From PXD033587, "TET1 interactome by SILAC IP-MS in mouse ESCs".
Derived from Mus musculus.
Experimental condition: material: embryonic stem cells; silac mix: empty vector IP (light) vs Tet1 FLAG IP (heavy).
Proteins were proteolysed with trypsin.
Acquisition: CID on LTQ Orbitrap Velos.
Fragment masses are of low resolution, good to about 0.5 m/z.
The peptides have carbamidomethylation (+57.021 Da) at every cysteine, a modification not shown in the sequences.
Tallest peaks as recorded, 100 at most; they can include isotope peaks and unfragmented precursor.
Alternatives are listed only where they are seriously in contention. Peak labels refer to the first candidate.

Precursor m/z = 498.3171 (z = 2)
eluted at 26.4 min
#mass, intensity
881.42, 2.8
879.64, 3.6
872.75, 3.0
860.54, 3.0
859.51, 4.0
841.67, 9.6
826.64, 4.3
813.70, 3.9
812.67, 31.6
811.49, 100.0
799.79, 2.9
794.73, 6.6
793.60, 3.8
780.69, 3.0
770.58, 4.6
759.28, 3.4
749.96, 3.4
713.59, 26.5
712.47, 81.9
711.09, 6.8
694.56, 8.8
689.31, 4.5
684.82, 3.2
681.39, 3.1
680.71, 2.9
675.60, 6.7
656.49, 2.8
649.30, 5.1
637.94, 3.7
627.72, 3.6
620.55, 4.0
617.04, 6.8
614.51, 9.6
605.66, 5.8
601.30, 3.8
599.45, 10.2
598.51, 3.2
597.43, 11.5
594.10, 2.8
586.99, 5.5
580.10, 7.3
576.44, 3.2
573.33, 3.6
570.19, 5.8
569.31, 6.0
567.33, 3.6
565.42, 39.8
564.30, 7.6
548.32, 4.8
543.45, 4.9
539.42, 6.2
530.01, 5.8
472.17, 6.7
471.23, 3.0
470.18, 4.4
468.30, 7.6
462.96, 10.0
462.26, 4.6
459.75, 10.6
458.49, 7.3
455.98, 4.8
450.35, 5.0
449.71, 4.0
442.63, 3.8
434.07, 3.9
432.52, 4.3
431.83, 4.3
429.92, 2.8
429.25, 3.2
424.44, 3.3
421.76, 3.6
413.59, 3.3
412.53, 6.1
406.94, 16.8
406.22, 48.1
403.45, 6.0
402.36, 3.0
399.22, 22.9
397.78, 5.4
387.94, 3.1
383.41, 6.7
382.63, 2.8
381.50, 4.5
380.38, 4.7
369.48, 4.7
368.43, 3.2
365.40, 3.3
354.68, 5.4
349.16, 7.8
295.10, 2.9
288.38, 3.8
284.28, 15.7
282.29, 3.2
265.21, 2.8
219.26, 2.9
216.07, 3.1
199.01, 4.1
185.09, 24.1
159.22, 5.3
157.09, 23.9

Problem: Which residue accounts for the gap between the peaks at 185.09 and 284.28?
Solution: Measured gap 99.19 versus residue mass 99.07: a match to valine (V).

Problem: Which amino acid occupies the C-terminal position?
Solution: The residue is lysine (K).

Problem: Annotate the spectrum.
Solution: 399.22 (y3), 565.42 (y4), 712.47 (y5), 811.49 (y6), 406.22 (y6^2), 462.96 (y7^2), 185.09 (b2), 284.28 (b3), 597.43 (b5), 694.56 (b6), 841.67 (b7), 157.09 (a2), 598.51 (b5 M+1), 713.59 (y5 M+1), 812.67 (y6 M+1)

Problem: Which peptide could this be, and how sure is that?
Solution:
- AIVFR(+10)PFK(+8): 99%

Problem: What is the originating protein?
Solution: DNA-directed RNA polymerase II subunit RPB7 (Polr2g, P62488), residues 74 to 81.

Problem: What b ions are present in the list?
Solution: b2, b3, b5, b6 and b7.

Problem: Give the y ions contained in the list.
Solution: y3, y4, y5, y6 and y7.